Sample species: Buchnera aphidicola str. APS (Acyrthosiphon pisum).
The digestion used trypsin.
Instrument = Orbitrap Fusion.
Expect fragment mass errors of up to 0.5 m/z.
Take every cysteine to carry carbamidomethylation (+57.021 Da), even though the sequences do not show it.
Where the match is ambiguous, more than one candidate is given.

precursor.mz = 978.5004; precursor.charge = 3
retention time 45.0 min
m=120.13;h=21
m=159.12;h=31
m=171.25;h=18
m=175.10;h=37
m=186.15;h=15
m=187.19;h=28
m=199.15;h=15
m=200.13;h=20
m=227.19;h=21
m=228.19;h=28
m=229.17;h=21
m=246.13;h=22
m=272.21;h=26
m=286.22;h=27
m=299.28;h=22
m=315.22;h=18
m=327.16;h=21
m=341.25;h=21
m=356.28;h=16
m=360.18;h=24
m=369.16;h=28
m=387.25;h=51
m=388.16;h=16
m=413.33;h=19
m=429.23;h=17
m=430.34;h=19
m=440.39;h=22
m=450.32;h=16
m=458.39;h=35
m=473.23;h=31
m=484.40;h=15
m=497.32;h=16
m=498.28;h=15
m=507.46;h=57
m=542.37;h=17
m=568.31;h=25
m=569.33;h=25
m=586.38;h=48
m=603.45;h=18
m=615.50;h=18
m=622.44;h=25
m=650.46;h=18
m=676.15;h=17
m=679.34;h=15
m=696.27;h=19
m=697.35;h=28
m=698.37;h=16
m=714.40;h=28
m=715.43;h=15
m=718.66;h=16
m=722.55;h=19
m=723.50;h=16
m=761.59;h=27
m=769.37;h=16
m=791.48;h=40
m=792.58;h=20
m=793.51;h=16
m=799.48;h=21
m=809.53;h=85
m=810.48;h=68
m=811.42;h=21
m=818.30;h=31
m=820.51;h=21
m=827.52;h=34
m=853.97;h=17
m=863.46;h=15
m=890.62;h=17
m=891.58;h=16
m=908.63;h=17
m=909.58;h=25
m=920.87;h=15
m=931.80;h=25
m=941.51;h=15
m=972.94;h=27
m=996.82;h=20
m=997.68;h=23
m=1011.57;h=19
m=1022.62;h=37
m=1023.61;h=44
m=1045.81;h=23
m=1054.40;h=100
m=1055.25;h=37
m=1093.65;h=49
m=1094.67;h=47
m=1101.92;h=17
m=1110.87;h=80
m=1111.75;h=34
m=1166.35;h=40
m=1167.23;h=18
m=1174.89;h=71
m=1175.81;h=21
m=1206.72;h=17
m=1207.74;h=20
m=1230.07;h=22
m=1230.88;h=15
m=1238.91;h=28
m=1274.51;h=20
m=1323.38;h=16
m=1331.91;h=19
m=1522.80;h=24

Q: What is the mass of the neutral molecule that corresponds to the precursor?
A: First m/z − 1.00728, then × 3: 2932.479 Da.

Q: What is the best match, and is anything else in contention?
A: TGLDAQQINMNIISNNLANVSTNGFKR (prob. 99%)

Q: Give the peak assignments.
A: 120.13 imm F, 159.12 b2, 175.10 y1, 272.21 b3, 286.22 y2-NH3, 387.25 b4, 388.16 b4 M+1, 430.34 a5, 450.32 y3, 458.39 b5, 507.46 y4, 568.31 b6-H2O, 569.33 b6-NH3, 586.38 b6, 603.45 y5-H2O, 714.40 b7, 715.43 b7 M+1, 722.55 y6, 761.59 y14²⁺, 791.48 y7-H2O, 792.58 y7-H2O M+1, 799.48 a8, 809.53 y7, 818.30 y15²⁺, 827.52 b8, 908.63 y8, 931.80 y17²⁺, 941.51 b9, 1022.62 y9, 1054.40 y19²⁺, 1093.65 y10, 1110.87 y20²⁺, 1174.89 y21²⁺, 1206.72 y11, 1238.91 y22²⁺, 1274.51 y23²⁺, 1331.91 y24²⁺

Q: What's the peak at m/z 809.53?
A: m/z 809.53 is y7: the last 7 residues (STNGFKR), charge 1+.

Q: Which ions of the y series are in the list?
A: y1, y3, y4, y6, y7, y8, y9, y10, y11, y14, y15, y17, y19, y20, y21, y22, y23 and y24.